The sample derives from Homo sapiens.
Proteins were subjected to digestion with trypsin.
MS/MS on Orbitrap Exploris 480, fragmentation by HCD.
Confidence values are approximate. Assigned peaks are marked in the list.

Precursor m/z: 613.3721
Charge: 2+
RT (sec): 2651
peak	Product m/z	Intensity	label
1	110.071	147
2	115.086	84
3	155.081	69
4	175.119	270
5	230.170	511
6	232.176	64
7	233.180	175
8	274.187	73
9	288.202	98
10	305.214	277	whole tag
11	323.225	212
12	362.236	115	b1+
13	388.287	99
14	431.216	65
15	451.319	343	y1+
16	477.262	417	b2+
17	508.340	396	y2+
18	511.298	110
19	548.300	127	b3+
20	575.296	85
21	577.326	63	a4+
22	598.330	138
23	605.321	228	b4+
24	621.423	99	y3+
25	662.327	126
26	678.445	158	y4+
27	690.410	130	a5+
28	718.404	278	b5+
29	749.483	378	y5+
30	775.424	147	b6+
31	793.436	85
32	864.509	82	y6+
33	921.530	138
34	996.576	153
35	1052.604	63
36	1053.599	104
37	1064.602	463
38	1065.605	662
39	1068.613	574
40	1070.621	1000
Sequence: (+304.21)-GDAGLGK(+304.21)
Estimated confidence: high, 99%
Chemical formula: C41[13C]14H94N10[15N]4O16
Precursor error: -2.2 ppm
Explained intensity: 37%
Bond coverage: 6 of 6
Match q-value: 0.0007
Observed mass: 1224.730 Da
Residues whose order the peaks leave open: none